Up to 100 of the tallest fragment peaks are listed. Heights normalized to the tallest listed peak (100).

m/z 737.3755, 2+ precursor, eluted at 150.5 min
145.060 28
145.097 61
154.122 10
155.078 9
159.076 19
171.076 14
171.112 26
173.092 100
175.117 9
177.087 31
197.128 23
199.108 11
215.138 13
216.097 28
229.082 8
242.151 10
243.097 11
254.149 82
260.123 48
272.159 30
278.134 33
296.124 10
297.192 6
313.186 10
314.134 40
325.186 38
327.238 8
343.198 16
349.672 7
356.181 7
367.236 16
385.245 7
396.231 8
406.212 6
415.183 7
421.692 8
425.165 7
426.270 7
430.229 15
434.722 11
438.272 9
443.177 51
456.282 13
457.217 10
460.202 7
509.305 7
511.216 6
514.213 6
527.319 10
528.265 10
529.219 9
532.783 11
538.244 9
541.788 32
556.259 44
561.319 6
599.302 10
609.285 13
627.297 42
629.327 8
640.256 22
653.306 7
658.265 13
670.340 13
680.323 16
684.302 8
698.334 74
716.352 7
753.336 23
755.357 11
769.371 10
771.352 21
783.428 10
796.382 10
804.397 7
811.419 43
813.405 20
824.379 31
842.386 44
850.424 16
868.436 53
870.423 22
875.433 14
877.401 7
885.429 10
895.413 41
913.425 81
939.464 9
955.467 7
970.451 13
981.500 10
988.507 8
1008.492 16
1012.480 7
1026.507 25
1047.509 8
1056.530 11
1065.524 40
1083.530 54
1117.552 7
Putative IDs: {"SGAPTDELAALGITAS": 0.99}
PTMs: none | Elemental formula: C62H104N16O25 | Calculated monoisotopic mass: 1472.7359 Da | Precursor mass error: +0.4 ppm | Intensity explained: 49% | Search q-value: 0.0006 | Protein match: C2H2-type domain-containing protein (CHLRE_03g152150v5, A8J2L0) | Protein's organism: Chlamydomonas reinhardtii | Neutral mass: 1472.736 Da | Stretches of unproven order: S1-G2, P4-D6, A15-S16
Labelled peaks: 145.060 [b2], 159.076 [y2-18], 177.087 [y2], 216.097 [b3], 242.151 [ALG internal], 254.149 [GIT-18 internal], 260.123 [y3-18], 272.159 [GIT internal], 278.134 [y3], 296.124 [PTD-18 internal], 313.186 [AALG internal], 314.134 [PTD internal], 343.198 [GITA internal], 385.245 [LGIT internal], 430.229 [y5-18], 443.177 [PTDE internal], 511.216 [b6-18], 529.219 [b6], 556.259 [PTDEL internal], 561.319 [y6], 627.297 [PTDELA internal], 640.256 [b7-18], 658.265 [b7], 753.336 [b8-18], 771.352 [b8], 824.379 [b9-18], 842.386 [b9], 885.429 [a10], 895.413 [b10-18], 913.425 [b10], 1008.492 [b11-18], 1026.507 [b11], 1065.524 [b12-18], 1083.530 [b12]

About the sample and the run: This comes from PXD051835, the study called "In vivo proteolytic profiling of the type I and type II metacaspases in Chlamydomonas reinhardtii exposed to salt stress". Source organism: Chlamydomonas reinhardtii. The peptides result from digestion with trypsin. The instrument was Q Exactive HF.